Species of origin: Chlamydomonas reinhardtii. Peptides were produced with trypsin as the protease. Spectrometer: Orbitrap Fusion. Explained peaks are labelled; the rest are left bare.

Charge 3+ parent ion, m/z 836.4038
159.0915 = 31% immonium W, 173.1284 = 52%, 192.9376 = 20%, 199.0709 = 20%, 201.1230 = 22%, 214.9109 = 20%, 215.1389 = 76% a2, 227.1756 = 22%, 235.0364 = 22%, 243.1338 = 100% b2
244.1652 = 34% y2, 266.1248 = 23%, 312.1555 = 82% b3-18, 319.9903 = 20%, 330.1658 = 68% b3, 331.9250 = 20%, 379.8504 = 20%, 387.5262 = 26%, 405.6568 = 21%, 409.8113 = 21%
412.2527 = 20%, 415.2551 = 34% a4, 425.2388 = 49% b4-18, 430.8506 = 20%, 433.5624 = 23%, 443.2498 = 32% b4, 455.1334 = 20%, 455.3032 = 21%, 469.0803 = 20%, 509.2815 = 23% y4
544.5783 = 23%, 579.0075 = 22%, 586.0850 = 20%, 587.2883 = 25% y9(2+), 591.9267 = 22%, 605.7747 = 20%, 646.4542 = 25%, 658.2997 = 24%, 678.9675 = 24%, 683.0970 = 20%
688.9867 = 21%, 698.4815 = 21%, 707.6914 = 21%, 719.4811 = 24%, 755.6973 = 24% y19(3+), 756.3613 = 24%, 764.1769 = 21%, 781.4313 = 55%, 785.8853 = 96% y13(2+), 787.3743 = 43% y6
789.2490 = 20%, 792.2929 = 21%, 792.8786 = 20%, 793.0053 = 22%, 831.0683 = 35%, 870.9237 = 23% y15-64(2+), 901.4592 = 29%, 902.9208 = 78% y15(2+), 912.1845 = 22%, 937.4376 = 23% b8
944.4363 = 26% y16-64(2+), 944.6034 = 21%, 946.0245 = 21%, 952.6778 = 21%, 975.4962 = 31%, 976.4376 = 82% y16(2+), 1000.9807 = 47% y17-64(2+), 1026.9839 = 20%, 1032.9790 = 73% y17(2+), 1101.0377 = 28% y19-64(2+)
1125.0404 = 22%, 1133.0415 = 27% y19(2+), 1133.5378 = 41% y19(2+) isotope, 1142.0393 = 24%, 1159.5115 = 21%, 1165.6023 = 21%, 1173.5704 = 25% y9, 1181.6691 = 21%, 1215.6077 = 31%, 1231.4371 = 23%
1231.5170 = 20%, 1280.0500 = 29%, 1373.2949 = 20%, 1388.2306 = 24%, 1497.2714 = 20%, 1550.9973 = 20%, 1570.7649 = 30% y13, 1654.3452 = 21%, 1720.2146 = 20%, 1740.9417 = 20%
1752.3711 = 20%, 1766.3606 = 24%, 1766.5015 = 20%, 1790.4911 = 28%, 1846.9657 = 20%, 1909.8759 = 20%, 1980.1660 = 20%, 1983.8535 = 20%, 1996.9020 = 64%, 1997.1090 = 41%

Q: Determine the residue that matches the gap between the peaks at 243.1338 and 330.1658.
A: Observed difference: 87.0320. Matching residue: serine (S). Residue mass: 87.0320.

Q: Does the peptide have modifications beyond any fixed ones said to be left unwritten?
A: Yes. Modification(s): oxidation on M6 and oxidation on M8.

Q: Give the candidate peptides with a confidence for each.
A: IESILM(ox)SM(ox)PQTASWLYDHQPK
Estimated confidence: 99%